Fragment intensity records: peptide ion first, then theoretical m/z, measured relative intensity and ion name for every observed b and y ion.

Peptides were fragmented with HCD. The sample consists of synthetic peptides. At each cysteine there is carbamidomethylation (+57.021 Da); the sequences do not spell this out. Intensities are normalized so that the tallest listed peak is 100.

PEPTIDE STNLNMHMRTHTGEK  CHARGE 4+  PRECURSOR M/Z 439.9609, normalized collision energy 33
147.113,58 [y1]
189.087,28 [b2]
276.155,7 [y2]
333.177,30 [y3]
366.182,8 [y9^3]
414.720,5 [y7^2]
416.214,11 [b4]
434.225,49 [y4]
447.877,10 [y11^3]
480.240,43 [y8^2]
485.571,16 [y12^3]
523.586,8 [y13^3]
548.769,54 [y9^2]
571.283,10 [y5]
593.776,14 [b10^2]
614.290,44 [y10^2]
662.306,18 [b11^2]
671.311,100 [y11^2]
672.331,36 [y6]
727.853,28 [y12^2]
784.875,10 [y13^2]
828.432,8 [y7]
959.473,16 [y8]
1096.532,8 [y9]

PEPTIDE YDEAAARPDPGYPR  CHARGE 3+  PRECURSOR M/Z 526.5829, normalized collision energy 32
175.119,3 [y1]
272.172,3 [y2]
279.098,22 [b2]
295.158,1 [y5^2]
408.140,4 [b3]
479.249,2 [y8^2]
492.257,2 [y4]
514.767,10 [y9^2]
550.286,23 [y10^2]
585.804,30 [y11^2]
589.309,100 [y5]
650.326,43 [y12^2]
707.839,37 [y13^2]
801.389,4 [y7]

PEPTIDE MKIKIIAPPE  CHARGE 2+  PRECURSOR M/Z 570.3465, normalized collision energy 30
245.113,45 [y2]
260.143,8 [b2]
342.166,100 [y3]
373.227,5 [b3]
399.767,2 [b7^2]
413.203,9 [y4]
448.294,18 [b8^2]
496.820,4 [b9^2]
501.322,2 [b4]
504.826,3 [y9^2]
614.406,5 [b5]
727.490,9 [b6]
767.466,6 [y7]
798.527,46 [b7]
880.550,12 [y8]
895.580,15 [b8]
1008.645,1 [y9]

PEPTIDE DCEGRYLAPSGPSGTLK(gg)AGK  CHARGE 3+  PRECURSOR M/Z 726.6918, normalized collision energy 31
147.113,3 [y1]
204.134,8 [y2]
275.171,11 [y3]
276.065,5 [b2]
391.150,3 [b6^2]
447.692,5 [b7^2]
483.211,10 [b8^2]
486.777,31 [y9^2]
515.288,15 [y10^2]
517.309,11 [y4]
531.737,2 [b9^2]
558.804,3 [y11^2]
603.764,3 [b11^2]
607.330,65 [y12^2]
618.230,3 [b5]
630.393,7 [y5]
642.849,9 [y13^2]
731.441,6 [y6]
781.293,10 [b6]
788.462,19 [y7]
875.495,18 [y8]
887.484,7 [y17^2]
894.377,18 [b7]
952.005,8 [y18^2]
965.415,100 [b8]
972.547,28 [y9]
1029.569,15 [y10]
1116.601,18 [y11]
1149.499,12 [b10]
1206.521,22 [b11]
1213.654,15 [y12]
1284.691,2 [y13]